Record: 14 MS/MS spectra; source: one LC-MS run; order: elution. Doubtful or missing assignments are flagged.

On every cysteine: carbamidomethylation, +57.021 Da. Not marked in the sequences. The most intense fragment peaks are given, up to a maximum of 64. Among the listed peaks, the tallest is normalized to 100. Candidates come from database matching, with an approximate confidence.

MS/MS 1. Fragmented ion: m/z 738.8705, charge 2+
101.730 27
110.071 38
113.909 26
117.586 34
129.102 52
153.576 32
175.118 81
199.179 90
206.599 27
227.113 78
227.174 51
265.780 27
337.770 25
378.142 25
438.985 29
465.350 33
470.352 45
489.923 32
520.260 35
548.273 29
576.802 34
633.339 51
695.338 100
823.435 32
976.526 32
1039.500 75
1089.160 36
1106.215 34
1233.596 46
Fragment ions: nothing assigned
Top hit: no confident match

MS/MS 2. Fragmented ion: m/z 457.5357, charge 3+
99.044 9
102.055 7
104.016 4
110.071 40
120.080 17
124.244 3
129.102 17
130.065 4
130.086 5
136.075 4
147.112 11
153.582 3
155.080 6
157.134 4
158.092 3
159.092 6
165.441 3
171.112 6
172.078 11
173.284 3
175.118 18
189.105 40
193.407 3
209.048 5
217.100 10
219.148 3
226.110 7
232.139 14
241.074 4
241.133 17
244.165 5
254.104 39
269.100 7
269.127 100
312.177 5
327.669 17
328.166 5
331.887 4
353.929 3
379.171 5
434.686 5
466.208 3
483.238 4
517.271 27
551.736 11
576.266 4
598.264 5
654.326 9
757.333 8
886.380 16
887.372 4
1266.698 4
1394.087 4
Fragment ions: nothing assigned
Top hit: none found

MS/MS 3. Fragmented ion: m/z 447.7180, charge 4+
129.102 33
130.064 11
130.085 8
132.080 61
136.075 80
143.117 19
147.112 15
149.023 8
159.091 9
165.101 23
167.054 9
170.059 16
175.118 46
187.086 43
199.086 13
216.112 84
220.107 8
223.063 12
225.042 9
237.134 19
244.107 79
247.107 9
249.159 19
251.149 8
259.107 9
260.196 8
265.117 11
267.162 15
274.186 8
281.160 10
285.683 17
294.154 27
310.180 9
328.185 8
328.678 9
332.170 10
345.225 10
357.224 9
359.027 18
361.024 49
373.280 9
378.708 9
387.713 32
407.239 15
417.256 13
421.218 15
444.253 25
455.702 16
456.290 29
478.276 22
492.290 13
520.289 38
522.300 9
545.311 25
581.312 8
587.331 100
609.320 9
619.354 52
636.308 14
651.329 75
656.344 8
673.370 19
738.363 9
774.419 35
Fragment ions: nothing assigned
Top hit: unassigned

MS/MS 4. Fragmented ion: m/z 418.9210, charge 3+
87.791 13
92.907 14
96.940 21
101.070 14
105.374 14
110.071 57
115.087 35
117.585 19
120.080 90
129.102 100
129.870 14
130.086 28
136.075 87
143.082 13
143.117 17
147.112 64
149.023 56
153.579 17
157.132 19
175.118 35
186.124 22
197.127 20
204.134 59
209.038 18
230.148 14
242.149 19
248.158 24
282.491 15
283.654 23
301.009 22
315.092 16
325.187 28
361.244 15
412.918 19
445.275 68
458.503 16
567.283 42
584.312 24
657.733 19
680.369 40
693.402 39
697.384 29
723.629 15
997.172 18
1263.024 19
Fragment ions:
ion	m/z
y1	147.11
y2	204.13
y5	445.28
b2	242.15
b5	584.31
y1-H2O	129.10
y1-NH3	130.09
y2-H2O	186.12
b5-NH3	567.28
b5-H2O 2+	283.65
b6-NH3	680.37
a1	101.07
prec-H2O 3+	412.92
Top hit: QLRGELLGALGK
Confidence in the match: 90%

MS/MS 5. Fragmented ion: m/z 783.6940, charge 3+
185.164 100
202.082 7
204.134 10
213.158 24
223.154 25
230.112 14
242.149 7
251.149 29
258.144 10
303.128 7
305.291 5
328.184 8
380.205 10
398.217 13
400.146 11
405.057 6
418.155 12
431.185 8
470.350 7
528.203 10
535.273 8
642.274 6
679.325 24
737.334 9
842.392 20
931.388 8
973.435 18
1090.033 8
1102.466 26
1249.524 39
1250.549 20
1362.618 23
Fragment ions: nothing assigned
Top hit: unidentified

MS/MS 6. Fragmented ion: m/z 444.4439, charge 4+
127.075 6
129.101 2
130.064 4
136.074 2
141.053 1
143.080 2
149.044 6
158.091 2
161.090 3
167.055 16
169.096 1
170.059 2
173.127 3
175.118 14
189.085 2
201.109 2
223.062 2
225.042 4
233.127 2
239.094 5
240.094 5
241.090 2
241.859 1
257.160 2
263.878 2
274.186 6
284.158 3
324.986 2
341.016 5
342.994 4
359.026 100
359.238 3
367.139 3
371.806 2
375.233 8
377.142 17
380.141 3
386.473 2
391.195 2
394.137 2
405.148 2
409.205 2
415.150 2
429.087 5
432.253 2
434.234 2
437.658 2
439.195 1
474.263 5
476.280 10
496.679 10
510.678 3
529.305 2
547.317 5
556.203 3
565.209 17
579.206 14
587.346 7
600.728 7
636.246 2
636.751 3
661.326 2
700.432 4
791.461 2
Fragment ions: nothing assigned
Top hit: no reliable match

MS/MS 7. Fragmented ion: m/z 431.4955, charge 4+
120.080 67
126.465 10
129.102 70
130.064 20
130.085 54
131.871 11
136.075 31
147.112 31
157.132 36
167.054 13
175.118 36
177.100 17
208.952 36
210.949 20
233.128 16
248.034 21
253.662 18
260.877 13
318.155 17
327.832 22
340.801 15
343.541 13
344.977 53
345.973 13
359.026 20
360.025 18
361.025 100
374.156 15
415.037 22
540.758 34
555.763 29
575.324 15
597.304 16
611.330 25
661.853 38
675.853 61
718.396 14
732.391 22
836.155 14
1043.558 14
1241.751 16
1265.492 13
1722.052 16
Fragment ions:
ion	m/z
y1	147.11
b4 2+	253.66
b10 2+	611.33
b11 2+	675.85
b12 2+	732.39
y1-H2O	129.10
y1-NH3	130.09
Top hit: HRVIAEMIRDELLK
Confidence in the match: 90%

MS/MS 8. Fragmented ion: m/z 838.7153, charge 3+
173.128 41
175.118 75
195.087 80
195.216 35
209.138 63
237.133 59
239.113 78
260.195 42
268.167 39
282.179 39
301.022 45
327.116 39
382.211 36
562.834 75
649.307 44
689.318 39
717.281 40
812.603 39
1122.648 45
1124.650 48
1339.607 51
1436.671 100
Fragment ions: nothing assigned
Top hit: unidentified

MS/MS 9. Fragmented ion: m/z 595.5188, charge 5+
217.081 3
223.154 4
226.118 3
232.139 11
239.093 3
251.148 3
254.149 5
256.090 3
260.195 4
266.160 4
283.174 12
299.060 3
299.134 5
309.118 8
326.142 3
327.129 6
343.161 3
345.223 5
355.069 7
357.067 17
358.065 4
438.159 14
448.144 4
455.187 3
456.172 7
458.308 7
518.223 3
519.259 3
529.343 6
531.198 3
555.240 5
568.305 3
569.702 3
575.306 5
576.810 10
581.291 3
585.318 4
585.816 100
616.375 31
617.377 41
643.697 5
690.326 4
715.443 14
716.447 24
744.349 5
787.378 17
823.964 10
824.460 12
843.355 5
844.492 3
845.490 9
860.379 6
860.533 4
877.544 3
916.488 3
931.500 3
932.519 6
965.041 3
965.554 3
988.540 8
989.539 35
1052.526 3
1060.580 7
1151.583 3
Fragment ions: nothing assigned
Top hit: unidentified

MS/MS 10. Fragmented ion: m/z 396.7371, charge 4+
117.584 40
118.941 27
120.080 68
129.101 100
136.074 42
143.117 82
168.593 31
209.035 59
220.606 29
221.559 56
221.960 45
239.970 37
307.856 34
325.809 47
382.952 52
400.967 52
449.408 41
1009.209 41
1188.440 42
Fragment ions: nothing assigned
Top hit: no confident match

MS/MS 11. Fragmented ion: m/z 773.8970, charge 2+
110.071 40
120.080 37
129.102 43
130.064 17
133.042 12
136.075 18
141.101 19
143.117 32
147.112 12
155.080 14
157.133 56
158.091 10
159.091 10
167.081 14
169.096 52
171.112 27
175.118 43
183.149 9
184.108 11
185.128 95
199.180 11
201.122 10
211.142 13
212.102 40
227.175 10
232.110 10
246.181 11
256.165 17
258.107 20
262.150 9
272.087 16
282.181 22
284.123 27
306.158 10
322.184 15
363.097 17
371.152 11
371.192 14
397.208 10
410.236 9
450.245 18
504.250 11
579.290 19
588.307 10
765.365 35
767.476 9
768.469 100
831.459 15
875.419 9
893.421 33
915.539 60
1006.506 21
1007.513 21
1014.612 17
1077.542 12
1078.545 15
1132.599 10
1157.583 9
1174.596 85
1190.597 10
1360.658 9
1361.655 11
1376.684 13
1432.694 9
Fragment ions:
ion	m/z
y1	175.12
y8	768.47
y9	915.54
y10	1014.61
y13	1376.68
b2	171.11
y1-NH3	158.09
a2	143.12
internal-SDC	363.10
immonium F	120.08
immonium C(cam)	133.04
Top hit: AVSDCVFPGAVLGVR
Confidence in the match: 60%
Other possibilities: another sequence or form - 40%

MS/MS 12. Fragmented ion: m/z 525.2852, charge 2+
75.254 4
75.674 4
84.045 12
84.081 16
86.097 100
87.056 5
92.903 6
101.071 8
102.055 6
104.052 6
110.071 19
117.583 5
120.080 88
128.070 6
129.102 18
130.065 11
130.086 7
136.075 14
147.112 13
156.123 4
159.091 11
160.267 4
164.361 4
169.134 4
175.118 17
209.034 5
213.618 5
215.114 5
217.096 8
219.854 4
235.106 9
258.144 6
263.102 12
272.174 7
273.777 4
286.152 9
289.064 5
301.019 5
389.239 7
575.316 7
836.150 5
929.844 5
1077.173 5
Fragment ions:
ion	m/z
y1	147.11
y3	389.24
y4	575.32
b2	263.10
y1-H2O	129.10
y1-NH3	130.09
y2-H2O	258.14
a2	235.11
immonium E-H2O	84.05
immonium K-NH3	84.08
immonium L/I	86.10
immonium E	102.06
immonium F	120.08
immonium W	159.09
Top hit: FDLVWIEK
Confidence in the match: 70%
Other possibilities: another sequence or form - 30%

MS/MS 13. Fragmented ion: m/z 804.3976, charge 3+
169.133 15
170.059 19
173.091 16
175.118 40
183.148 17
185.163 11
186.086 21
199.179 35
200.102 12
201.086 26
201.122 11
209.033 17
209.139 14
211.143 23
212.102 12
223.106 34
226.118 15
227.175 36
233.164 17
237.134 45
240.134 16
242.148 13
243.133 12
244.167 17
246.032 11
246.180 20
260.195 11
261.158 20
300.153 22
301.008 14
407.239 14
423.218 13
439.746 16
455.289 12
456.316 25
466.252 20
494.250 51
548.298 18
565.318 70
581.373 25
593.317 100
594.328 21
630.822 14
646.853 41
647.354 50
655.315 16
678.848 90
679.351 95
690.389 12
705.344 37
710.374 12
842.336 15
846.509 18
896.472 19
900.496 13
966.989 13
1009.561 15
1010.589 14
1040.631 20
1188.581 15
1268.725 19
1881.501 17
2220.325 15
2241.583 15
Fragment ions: nothing assigned
Top hit: none found

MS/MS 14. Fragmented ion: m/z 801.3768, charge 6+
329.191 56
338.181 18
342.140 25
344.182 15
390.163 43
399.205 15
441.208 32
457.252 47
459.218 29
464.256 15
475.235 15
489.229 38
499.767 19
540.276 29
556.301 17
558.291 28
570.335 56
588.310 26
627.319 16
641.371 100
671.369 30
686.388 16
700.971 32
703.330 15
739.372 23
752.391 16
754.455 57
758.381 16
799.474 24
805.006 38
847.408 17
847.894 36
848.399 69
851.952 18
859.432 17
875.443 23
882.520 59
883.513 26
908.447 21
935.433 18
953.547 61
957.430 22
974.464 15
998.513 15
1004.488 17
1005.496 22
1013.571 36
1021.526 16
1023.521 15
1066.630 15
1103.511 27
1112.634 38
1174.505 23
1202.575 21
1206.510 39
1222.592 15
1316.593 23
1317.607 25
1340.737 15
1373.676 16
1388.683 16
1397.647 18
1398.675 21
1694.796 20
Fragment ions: nothing assigned
Top hit: not identified

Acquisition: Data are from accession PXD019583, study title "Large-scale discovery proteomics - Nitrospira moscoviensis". Organism: Nitrospira moscoviensis. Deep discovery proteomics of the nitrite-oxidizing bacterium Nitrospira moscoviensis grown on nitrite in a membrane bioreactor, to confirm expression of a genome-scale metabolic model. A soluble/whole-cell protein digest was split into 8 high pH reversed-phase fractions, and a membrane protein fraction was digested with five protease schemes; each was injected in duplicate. Sample details: run type: fraction series; strain: M-1; genome: NZ_CP011801.1; material: cells; medium: NOB mineral salts medium with nitrite; setting: membrane bioreactor, steady state; extract: soluble protein fraction, high pH reversed-phase fractionated; fraction: high pH fraction 6. Digestion enzyme: trypsin. The mass spectrometer was Q Exactive.